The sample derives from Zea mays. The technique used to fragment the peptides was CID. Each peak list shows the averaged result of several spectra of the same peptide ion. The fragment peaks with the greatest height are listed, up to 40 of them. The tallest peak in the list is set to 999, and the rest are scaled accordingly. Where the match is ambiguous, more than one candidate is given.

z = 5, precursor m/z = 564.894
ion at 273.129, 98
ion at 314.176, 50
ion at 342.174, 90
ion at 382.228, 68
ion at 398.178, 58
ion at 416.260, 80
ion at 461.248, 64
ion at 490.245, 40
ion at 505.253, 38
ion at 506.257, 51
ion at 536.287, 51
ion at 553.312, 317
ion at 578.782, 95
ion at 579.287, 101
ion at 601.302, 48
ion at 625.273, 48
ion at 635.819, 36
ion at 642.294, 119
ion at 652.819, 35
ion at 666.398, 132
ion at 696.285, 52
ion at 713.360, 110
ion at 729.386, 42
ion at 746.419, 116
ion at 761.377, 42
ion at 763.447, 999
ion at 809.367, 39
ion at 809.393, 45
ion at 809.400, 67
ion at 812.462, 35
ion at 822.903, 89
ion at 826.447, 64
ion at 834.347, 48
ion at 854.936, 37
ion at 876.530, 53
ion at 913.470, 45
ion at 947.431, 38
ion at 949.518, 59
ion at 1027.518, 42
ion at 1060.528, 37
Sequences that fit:
1) NWPPFM(+15.99)PIIHHDISNEIPIHLQR	0.90
Elemental formula: C130H194N36O33S; Calculated monoisotopic mass: 2819.4330 Da; Intensity explained: 65%; Order not shown by the fragments: N1-P3, P4-F5, M6-I9, H10-E16, L21-R23
Ion assignments: 273.129 -> a2; 342.174 -> int PPF; 382.228 -> y6(2+); 398.178 -> b3; 416.260 -> y3; 536.287 -> y4-NH3; 553.312 -> y4; 625.273 -> b5-NH3; 642.294 -> b5; 666.398 -> y5; 713.360 -> int PIIHHD; 746.419 -> y6-NH3; 763.447 -> y6; 854.936 -> y14(2+); 876.530 -> y7